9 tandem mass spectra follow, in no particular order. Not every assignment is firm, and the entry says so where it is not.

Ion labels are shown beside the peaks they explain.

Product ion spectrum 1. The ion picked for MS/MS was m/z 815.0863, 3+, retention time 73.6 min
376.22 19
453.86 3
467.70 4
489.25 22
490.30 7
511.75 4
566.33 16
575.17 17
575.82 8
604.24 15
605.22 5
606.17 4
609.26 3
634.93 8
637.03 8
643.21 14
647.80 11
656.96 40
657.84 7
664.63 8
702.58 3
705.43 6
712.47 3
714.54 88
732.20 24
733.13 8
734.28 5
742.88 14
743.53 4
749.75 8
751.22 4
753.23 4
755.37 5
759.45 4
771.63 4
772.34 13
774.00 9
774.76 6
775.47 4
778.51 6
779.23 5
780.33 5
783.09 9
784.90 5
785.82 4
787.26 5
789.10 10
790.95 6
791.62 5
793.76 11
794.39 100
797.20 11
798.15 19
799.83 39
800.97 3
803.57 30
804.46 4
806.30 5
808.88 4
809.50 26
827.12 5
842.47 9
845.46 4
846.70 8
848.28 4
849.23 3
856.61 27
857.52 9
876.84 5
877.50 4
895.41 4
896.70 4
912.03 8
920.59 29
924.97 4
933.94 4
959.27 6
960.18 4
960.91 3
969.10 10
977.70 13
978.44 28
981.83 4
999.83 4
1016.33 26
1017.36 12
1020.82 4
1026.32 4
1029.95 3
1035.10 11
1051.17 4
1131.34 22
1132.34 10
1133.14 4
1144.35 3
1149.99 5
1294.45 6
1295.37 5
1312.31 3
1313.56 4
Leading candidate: not identified

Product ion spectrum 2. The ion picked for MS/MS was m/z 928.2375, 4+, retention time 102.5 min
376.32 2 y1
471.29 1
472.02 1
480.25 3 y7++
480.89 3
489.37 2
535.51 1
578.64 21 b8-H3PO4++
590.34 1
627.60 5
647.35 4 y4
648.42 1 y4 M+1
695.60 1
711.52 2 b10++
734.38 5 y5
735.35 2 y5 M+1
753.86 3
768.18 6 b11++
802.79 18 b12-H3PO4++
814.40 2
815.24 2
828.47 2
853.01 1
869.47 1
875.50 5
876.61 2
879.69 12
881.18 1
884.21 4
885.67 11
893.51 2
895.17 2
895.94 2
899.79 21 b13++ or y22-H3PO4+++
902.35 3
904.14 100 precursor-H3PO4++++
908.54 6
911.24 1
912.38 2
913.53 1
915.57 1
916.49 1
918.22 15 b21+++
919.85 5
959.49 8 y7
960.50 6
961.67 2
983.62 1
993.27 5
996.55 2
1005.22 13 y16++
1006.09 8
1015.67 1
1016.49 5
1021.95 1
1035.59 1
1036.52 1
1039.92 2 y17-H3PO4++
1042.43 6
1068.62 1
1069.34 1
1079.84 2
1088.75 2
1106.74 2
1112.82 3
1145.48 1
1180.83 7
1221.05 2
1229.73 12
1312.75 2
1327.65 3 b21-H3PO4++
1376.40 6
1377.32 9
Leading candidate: (tmt)-MNQLLSRT(ph)PALS(ph)PQRPLTTQQPQSGTLK(tmt)
Confidence in the match: 80%
Close rivals: (tmt)-MNQLLS(ph)RTPALS(ph)PQRPLTTQQPQSGTLK(tmt) [20%]

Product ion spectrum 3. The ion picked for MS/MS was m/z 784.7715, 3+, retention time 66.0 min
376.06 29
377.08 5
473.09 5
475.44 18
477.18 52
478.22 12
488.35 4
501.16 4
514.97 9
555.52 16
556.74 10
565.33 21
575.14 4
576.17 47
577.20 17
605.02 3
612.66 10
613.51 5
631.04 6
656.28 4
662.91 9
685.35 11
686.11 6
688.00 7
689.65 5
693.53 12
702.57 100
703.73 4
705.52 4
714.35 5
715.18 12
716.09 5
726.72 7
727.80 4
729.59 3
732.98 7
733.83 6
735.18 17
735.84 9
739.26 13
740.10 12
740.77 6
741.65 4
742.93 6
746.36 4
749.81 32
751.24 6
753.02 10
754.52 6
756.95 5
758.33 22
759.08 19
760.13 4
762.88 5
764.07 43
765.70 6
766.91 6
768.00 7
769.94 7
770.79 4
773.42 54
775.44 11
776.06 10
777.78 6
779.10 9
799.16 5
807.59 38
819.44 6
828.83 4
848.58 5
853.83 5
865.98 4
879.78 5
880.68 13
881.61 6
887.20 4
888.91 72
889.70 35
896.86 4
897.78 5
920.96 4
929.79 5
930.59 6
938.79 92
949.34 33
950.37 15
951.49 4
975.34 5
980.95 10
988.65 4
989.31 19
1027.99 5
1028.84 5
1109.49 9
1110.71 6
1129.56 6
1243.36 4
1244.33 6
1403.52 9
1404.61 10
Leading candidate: none found

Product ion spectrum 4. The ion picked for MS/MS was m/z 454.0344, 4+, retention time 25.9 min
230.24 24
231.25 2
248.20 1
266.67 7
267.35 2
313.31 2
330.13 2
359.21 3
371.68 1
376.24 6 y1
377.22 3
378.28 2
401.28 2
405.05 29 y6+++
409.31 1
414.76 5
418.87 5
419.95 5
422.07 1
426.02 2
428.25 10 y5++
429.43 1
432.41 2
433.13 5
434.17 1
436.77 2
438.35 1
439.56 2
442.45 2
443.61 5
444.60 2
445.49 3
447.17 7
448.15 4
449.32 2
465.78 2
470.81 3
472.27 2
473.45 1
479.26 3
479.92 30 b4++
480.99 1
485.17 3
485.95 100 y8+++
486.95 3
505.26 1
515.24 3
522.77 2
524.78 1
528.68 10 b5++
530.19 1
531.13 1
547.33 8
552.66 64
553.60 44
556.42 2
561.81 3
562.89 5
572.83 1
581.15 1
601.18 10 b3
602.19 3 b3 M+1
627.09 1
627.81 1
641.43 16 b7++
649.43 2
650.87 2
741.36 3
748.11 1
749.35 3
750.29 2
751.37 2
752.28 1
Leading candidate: (tmt)-EIEK(tmt)PPERK(tmt)
Confidence in the match: 90%
Precursor error: +0.4 ppm

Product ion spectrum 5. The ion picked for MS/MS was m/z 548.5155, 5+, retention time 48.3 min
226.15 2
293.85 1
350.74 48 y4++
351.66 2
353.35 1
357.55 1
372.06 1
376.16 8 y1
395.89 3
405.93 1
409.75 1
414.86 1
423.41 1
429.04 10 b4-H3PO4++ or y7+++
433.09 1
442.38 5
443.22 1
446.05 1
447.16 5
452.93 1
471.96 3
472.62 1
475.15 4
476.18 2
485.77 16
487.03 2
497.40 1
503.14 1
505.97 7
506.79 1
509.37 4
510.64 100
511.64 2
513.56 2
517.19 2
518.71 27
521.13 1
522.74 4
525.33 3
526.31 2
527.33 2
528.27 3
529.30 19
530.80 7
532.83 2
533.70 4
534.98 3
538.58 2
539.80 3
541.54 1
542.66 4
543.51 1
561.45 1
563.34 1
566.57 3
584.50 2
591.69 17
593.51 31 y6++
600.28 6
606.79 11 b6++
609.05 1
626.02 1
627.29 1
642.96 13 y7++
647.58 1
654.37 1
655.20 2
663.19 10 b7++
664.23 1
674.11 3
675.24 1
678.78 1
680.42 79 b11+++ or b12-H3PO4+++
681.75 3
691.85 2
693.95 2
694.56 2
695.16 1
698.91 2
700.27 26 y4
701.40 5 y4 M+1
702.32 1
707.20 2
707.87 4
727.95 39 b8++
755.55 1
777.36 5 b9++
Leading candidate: (tmt)-K(tmt)AES(ph)EELEVQK(tmt)PQVK(tmt)
Confidence in the match: 90%
Precursor error: -1.0 ppm

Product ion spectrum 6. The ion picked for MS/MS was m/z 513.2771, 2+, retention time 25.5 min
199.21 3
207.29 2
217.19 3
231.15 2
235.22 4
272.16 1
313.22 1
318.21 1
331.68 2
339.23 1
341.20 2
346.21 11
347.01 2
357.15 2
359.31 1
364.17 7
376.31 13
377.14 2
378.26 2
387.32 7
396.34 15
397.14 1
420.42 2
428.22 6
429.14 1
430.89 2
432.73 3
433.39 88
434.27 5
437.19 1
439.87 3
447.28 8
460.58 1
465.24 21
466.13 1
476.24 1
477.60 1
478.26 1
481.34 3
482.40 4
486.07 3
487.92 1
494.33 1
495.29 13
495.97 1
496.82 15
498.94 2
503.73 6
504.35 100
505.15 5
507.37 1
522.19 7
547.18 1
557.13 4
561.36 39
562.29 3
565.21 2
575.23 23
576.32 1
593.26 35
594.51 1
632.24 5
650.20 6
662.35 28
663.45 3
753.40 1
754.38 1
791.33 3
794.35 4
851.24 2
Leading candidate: unknown

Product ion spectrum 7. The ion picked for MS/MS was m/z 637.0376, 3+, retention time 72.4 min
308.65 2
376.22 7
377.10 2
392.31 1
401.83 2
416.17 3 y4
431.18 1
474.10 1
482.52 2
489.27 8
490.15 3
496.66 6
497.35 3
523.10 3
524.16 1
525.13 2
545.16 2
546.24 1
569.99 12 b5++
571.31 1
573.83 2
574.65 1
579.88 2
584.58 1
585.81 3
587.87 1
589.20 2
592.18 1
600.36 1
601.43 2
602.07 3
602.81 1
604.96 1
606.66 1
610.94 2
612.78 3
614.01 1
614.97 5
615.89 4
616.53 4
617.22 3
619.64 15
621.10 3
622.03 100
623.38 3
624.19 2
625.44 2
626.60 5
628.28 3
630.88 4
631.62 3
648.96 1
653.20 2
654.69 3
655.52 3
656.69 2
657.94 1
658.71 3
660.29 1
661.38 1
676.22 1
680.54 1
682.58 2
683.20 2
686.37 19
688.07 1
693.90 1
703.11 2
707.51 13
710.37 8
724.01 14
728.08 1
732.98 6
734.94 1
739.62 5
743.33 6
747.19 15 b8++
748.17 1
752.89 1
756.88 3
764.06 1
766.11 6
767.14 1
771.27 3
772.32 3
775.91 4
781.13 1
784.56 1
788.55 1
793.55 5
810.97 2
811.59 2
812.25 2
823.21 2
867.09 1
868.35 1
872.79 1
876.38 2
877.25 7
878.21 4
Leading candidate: (tmt)-K(tmt)YC(cam)LDIIEGALR
Confidence in the match: 60%

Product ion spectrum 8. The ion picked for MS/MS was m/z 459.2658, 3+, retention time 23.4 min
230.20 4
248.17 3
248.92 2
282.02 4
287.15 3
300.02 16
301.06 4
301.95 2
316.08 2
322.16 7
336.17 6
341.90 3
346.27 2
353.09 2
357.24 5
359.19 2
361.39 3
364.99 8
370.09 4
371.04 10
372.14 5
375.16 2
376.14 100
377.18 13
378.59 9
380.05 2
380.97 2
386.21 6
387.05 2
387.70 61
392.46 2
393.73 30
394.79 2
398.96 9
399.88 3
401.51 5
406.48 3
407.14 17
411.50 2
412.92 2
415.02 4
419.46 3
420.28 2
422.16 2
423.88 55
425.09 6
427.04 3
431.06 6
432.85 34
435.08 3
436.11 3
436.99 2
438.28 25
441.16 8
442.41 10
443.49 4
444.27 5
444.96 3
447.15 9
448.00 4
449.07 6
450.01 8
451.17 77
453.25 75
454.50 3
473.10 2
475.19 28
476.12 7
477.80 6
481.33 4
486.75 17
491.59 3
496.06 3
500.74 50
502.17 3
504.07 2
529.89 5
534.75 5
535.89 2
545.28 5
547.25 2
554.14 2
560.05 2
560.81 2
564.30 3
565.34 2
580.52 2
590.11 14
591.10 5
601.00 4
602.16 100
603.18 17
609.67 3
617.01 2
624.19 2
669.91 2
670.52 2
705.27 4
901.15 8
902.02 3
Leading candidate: unassigned

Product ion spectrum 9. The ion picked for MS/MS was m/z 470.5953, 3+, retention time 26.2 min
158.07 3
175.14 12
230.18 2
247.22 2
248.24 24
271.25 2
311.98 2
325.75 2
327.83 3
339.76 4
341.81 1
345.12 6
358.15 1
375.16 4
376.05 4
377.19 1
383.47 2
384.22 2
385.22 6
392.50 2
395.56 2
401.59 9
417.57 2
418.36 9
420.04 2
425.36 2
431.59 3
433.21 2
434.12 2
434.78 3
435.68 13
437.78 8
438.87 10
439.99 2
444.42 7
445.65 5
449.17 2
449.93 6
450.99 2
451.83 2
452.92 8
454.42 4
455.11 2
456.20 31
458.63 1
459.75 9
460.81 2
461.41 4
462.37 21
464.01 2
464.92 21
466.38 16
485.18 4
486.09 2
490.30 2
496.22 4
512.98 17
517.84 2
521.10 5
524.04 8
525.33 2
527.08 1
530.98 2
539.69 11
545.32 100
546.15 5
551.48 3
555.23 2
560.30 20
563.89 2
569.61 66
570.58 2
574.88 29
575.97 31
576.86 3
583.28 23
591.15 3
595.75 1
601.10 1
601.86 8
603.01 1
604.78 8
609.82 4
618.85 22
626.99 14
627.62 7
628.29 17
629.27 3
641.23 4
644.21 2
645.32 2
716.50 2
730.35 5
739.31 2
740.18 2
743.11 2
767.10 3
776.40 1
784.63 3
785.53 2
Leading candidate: unknown

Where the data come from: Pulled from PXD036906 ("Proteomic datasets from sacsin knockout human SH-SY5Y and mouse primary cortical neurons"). Sample species: Mus musculus. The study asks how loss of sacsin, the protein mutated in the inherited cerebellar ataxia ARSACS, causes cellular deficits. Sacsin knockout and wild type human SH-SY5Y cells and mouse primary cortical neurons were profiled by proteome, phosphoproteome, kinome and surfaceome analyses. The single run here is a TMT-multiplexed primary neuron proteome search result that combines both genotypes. Digestion: trypsin. Fragmentation: CID. Expect fragment mass errors of up to 0.5 m/z.